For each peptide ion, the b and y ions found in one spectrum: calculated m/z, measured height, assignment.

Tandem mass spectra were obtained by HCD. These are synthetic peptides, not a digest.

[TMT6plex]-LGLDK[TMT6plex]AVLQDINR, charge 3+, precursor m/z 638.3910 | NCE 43
BEGIN PEAKS
175.1190,58 (y1)
289.1619,12 (y2)
343.2543,27 (b1)
400.2757,18 (b2)
402.2459,100 (y3)
493.3260,26 (b5²⁺)
513.3598,10 (b3)
517.2729,11 (y4)
528.8445,53 (b6²⁺)
578.3787,53 (b7²⁺)
628.3867,50 (b4)
634.9208,19 (b8²⁺)
643.3931,41 (y9²⁺)
698.9500,9 (b9²⁺)
700.9066,3 (y10²⁺)
756.4635,51 (b10²⁺)
758.4155,19 (y6)
785.9594,16 (y12²⁺)
857.4839,9 (y7)
870.0270,10 (b12²⁺)
928.5211,10 (y8)
1056.6818,2 (b6)
END PEAKS

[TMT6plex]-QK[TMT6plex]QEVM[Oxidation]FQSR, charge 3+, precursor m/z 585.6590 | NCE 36
BEGIN PEAKS
120.0811,13 (imm(F))
175.1190,46 (y1)
262.1510,8 (y2)
390.2096,6 (y3)
422.2763,29 (b3²⁺)
486.7976,100 (b4²⁺)
536.3318,87 (b5²⁺)
537.2780,13 (y4)
609.8495,35 (b6²⁺)
683.3837,10 (b7²⁺)
684.3134,4 (y5)
699.3741,6 (y9²⁺)
747.4130,10 (b8²⁺)
783.3818,10 (y6)
790.9290,12 (b9²⁺)
912.4244,4 (y7)
972.5878,4 (b4)
1040.4829,4 (y8)
1071.6562,2 (b5)
END PEAKS

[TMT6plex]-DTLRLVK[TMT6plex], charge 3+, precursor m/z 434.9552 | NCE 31
BEGIN PEAKS
238.1757,5 (y2²⁺)
294.7177,2 (y3²⁺)
345.1971,47 (b1)
358.2186,65 (b4²⁺)
372.7683,5 (y4²⁺)
376.2757,89 (y1)
414.7607,11 (b5²⁺)
429.3103,8 (y5²⁺)
446.2448,38 (b2)
464.2949,15 (b6²⁺)
475.3441,58 (y2)
479.8342,100 (y6²⁺)
559.3289,20 (b3)
588.4282,41 (y3)
END PEAKS

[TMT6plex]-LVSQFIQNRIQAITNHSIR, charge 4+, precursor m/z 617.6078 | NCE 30
BEGIN PEAKS
175.1190,31 (y1)
256.6506,12 (y4²⁺)
313.6721,6 (y5²⁺)
343.2543,12 (b1)
364.1959,19 (y6²⁺)
375.2350,25 (y3)
420.7379,6 (y7²⁺)
442.3227,19 (b2)
512.2939,25 (y4)
529.3547,19 (b3)
604.3394,12 (y15³⁺)
626.3369,31 (y5)
654.8784,6 (y11²⁺)
657.4133,69 (b4)
698.3987,6 (b16³⁺)
711.8998,19 (y12²⁺)
714.9299,12 (b10²⁺)
727.3846,56 (y6)
775.9291,100 (y13²⁺)
778.9592,31 (b11²⁺)
804.4817,50 (b5)
814.4777,81 (b12²⁺)
832.4712,56 (y14²⁺)
840.4686,12 (y7)
871.0197,19 (b13²⁺)
906.0054,31 (y15²⁺)
911.5057,12 (y8)
917.5658,6 (b6)
921.5436,12 (b14²⁺)
978.5651,19 (b15²⁺)
END PEAKS

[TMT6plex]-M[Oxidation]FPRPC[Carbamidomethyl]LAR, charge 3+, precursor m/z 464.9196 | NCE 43
BEGIN PEAKS
175.1190,91 (y1)
246.1561,11 (y2)
308.6654,18 (y5²⁺)
359.2401,17 (y3)
377.2056,14 (b1)
386.7160,2 (y6²⁺)
389.2176,2 (b4²⁺)
435.2423,20 (y7²⁺)
508.7766,24 (y8²⁺)
517.7593,2 (b6²⁺)
519.2708,24 (y4)
524.2740,8 (b2)
616.3235,100 (y5)
END PEAKS

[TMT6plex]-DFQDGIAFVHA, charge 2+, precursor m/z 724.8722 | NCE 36
BEGIN PEAKS
227.1139,100 (y2)
326.1823,11 (y3)
345.1971,10 (b1)
473.2507,4 (y4)
492.2656,7 (b2)
544.2878,3 (y5)
620.3242,8 (b3)
680.3484,2 (b10²⁺)
714.3933,1 (y7)
735.3511,28 (b4)
792.3726,45 (b5)
905.4566,30 (b6)
976.4937,56 (b7)
1123.5621,33 (b8)
1222.6306,11 (b9)
END PEAKS

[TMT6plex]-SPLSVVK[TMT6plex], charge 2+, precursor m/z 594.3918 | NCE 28
BEGIN PEAKS
317.2022,89 (b1)
376.2757,42 (y1)
436.2943,6 (y6²⁺)
475.3441,36 (y2)
527.3391,14 (b3)
574.4125,15 (y3)
614.3711,21 (b4)
661.4446,32 (y4)
713.4395,22 (b5)
774.5287,8 (y5)
812.5079,19 (b6)
871.5814,100 (y6)
END PEAKS

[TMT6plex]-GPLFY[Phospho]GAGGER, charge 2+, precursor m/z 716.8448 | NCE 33
BEGIN PEAKS
175.1190,100 (y1)
287.1917,99 (b1)
304.1616,15 (y2)
361.1830,20 (y3)
384.2444,6 (b2)
418.2045,26 (y4)
468.6842,1 (y8²⁺)
489.2416,8 (y5)
497.3285,34 (b3)
546.2631,15 (y6)
573.7526,16 (y10²⁺)
644.3969,29 (b4)
789.2927,12 (y7)
887.4266,13 (b5)
936.3611,15 (y8)
944.4481,10 (b6)
1015.4852,21 (b7)
1049.4452,3 (y9)
1072.5066,12 (b8)
1129.5281,11 (b9)
1146.4979,32 (y10)
1258.5707,27 (b10)
END PEAKS

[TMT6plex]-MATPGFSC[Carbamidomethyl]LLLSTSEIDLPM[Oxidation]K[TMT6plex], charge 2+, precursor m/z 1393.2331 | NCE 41
BEGIN PEAKS
361.2107,67 (b1)
376.2757,54 (y1)
432.2478,97 (b2)
533.2955,100 (b3)
620.3639,27 (y3)
687.3697,29 (b5)
733.4479,10 (y4)
834.4381,27 (b6)
848.4749,3 (y5)
921.4702,16 (b7)
1081.5009,40 (b8)
1194.5848,33 (b9)
1307.6689,25 (b10)
1420.7531,13 (b11)
1507.7850,3 (b12)
END PEAKS

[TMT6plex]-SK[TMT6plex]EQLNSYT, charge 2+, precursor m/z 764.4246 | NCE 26
BEGIN PEAKS
283.1288,4 (y2)
317.2022,3 (b1)
370.1609,1 (y3)
466.2843,11 (b4²⁺)
484.2038,1 (y4)
522.8263,19 (b5²⁺)
579.8478,43 (b6²⁺)
623.3638,74 (b7²⁺)
674.4601,2 (b2)
704.8954,100 (b8²⁺)
725.3464,2 (y6)
803.5027,5 (b3)
931.5613,3 (b4)
1044.6454,3 (b5)
END PEAKS

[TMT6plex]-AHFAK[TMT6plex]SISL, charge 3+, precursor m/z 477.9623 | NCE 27
BEGIN PEAKS
110.0706,3 (imm(H))
132.1019,16 (y1)
219.1339,79 (y2)
219.6367,18 (b2²⁺)
293.1710,50 (b3²⁺)
301.2073,8 (b1)
328.6895,39 (b4²⁺)
332.2180,5 (y3)
419.2500,3 (y4)
438.2662,100 (b2)
497.8104,8 (y7²⁺)
507.3185,76 (b5²⁺)
550.8345,68 (b6²⁺)
607.3765,74 (b7²⁺)
650.8925,21 (b8²⁺)
776.5079,21 (y5)
847.5450,11 (y6)
END PEAKS

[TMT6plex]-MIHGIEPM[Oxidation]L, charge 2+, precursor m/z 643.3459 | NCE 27
BEGIN PEAKS
279.1373,9 (y2)
334.6912,5 (b4²⁺)
361.2107,2 (b1)
376.1901,100 (y3)
391.2332,4 (b5²⁺)
455.7545,17 (b6²⁺)
474.2948,6 (b2)
504.2809,16 (b7²⁺)
505.2327,4 (y4)
577.7986,33 (b8²⁺)
611.3537,55 (b3)
668.3751,7 (b4)
781.4592,16 (b5)
910.5018,66 (b6)
END PEAKS

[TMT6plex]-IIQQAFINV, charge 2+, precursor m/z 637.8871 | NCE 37
BEGIN PEAKS
118.0863,3 (y1)
232.1292,33 (y2)
343.2543,29 (b1)
345.2133,3 (y3)
456.3383,42 (b2)
584.3969,56 (b3)
712.4555,57 (b4)
783.4926,100 (b5)
930.5610,48 (b6)
1043.6451,4 (b7)
END PEAKS